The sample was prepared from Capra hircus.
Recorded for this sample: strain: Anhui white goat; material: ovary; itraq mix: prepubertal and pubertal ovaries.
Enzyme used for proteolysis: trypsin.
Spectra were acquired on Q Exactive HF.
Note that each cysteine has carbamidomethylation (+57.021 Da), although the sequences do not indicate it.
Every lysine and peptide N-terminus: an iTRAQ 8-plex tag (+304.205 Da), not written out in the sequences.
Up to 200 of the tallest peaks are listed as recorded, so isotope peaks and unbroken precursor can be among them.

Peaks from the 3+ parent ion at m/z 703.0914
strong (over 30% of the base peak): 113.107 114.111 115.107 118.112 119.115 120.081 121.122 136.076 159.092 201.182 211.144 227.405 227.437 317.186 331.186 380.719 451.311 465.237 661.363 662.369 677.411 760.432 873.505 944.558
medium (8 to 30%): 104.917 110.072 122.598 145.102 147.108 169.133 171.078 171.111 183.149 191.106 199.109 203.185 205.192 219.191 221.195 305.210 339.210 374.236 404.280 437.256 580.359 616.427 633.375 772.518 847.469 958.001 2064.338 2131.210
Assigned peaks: [(113.107, "tag reporter"), (114.111, "tag reporter"), (115.107, "tag reporter"), (118.112, "tag reporter"), (119.115, "tag reporter"), (121.122, "tag reporter"), (136.076, "imm Y"), (183.149, "internal PL-CO"), (211.144, "internal PL"), (305.210, "whole tag"), (339.210, "y3²⁺"), (451.311, "y1"), (465.237, "b1"), (580.359, "y2"), (633.375, "a3"), (661.363, "b3"), (662.369, "b3 13C"), (677.411, "y3"), (760.432, "b4"), (873.505, "b5"), (944.558, "b6")]
Candidate: CPVVLAPLLYPEK
Conf.: 0.90
Modified residues: only the fixed ones; Mass error: +7.2 ppm; Explained intensity: 60%; Protein's organism: Capra hircus; Order not shown by the fragments: P2-V3, P7-Y10